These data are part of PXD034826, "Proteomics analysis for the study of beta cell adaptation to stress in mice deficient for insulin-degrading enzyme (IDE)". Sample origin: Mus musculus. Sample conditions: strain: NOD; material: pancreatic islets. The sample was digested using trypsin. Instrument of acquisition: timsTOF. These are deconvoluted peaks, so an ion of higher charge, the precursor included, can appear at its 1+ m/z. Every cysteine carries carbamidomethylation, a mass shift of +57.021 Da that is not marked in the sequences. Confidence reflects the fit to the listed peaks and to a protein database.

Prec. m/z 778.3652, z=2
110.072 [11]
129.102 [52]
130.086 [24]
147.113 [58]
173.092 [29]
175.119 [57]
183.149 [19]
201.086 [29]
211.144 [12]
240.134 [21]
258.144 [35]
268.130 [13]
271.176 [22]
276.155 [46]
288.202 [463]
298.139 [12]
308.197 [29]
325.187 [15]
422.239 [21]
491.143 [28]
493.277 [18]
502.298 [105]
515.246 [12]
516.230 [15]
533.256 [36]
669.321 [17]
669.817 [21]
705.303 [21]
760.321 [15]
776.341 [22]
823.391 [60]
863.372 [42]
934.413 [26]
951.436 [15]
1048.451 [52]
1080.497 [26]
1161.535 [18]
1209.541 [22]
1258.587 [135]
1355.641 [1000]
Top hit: AEPPLNASAGDQEEK
ID confidence: 0.99
Chemical formula: C64H102N18O27 | Calculated mass: 1554.7162 Da | Precursor mass error: -0.2 ppm | Explained intensity: 68% | Bonds covered: 11 of 14 | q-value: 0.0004 | From protein: Hypoxia up-regulated protein 1 (Hyou1, Q9JKR6) | Position in protein: 926-940
Marked peaks:
110.072 [11] none
129.102 [52] y_1-H2O
130.086 [24] y_1-NH3
147.113 [58] y_1
173.092 [29] a_2
175.119 [57] none
183.149 [19] internal PL-CO
201.086 [29] b_2
211.144 [12] internal PL
240.134 [21] none
258.144 [35] y_2-H2O
268.130 [13] none
271.176 [22] none
276.155 [46] y_2
288.202 [463] none
298.139 [12] b_3
308.197 [29] internal PPL
325.187 [15] internal PLN
422.239 [21] internal PPLN
491.143 [28] none
493.277 [18] internal PPLNA
502.298 [105] none
515.246 [12] y_4-H2O
516.230 [15] y_4-NH3
533.256 [36] y_4
669.321 [17] y_13-H2O++
669.817 [21] y_13-NH3++
705.303 [21] y_6
760.321 [15] none
776.341 [22] y_7
823.391 [60] none
863.372 [42] y_8
934.413 [26] y_9
951.436 [15] none
1048.451 [52] y_10
1080.497 [26] none
1161.535 [18] y_11
1209.541 [22] none
1258.587 [135] y_12
1355.641 [1000] y_13